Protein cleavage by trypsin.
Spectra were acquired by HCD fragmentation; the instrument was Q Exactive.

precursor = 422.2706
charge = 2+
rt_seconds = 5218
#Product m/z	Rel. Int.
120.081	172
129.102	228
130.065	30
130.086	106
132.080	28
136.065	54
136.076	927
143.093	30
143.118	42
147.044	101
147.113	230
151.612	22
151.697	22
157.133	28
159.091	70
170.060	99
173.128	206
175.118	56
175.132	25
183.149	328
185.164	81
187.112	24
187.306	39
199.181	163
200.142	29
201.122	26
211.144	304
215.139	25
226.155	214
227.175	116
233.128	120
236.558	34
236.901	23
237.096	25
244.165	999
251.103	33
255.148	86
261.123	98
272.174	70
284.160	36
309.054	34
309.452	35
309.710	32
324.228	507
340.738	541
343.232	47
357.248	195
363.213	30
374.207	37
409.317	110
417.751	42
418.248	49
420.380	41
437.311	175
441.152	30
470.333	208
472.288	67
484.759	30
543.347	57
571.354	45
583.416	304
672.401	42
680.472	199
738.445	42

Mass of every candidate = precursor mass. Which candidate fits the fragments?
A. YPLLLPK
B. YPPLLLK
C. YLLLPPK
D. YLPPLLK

A
b and y ions matched: 9 for A, 5 for B, 4 for C and 5 for D.

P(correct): 0.99
Peak identities: 129.102 y1-H2O; 130.086 y1-NH3; 136.076 imm. Y; 147.113 y1; 183.149 int PL-CO; 199.181 int LL-CO; 211.144 int PL; 226.155 y2-H2O; 227.175 int LL; 233.128 a2; 244.165 y2; 261.123 b2; 324.228 int PLL; 340.738 y6^2; 357.248 y3; 374.207 b3; 437.311 int PLLL; 470.333 y4; 583.416 y5; 680.472 y6